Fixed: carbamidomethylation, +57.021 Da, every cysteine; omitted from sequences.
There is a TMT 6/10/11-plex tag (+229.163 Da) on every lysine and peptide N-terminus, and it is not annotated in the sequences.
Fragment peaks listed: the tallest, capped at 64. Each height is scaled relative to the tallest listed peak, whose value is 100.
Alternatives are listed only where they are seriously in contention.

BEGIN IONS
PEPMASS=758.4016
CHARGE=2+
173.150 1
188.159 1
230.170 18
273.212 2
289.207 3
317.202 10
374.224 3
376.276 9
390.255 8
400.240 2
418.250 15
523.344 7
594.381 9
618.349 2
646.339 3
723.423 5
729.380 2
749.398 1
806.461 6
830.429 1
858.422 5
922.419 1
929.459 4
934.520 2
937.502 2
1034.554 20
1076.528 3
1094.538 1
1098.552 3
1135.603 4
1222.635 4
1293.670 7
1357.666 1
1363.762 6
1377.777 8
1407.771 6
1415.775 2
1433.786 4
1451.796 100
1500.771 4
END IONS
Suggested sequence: STPMM[+15.9949]EAFK, probability 95% / STPM[+15.9949]MEAFK, probability 5%
Matched intensity: 48%
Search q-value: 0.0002
Order not fixed by the main ion series: P3-M4
Peaks accounted for for the leading candidate: 230.170 -> whole tag; 289.207 -> a1; 317.202 -> b1; 376.276 -> y1; 390.255 -> a2; 400.240 -> b2-H2O; 418.250 -> b2; 523.344 -> y2; 594.381 -> y3; 618.349 -> a4; 646.339 -> b4; 723.423 -> y4; 729.380 -> b5-CH4SO; 749.398 -> precursor-H2O++; 806.461 -> y5-CH4SO; 858.422 -> b6-CH4SO; 922.419 -> b6; 929.459 -> b7-CH4SO; 937.502 -> y6-CH4SO; 1034.554 -> y7-CH4SO; 1076.528 -> b8-CH4SO; 1098.552 -> y7; 1135.603 -> y8-CH4SO

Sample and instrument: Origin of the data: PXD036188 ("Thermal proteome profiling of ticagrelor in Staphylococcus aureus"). In terms of species, the sample is from Staphylococcus aureus. Sample details: tmt mix: ticagrelor doses and temperatures (2D thermal proteome profiling). The digesting enzyme was trypsin. Note that the instrument was Q Exactive.